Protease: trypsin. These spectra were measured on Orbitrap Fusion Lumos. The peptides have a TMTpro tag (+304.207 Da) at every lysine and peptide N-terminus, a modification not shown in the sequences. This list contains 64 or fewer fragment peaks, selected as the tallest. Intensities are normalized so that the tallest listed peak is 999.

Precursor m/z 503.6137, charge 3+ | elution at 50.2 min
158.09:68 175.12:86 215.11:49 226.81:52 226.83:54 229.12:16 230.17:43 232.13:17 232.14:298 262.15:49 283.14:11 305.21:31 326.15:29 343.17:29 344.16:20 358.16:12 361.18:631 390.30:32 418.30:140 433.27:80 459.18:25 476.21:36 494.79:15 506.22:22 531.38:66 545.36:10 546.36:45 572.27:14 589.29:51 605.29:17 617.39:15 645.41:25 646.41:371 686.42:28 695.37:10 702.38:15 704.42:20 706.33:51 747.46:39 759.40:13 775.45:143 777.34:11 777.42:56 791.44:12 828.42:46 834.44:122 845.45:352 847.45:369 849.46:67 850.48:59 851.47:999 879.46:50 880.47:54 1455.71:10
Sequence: QLASVTVEDSR (prob. 90%)
PTMs: only the fixed ones; Precursor error: +1.7 ppm; Share of listed intensity explained: 10%; Cleavages seen: 9 of 10; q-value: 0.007
Marked peaks: y1 = 175.12, y2 = 262.15, y4 = 506.22, y5 = 605.29, y6 = 706.33, b1 = 433.27, b2 = 546.36, b3 = 617.39, b4 = 704.42, y1-NH3 = 158.09, b4-H2O = 686.42, tag ion = 305.21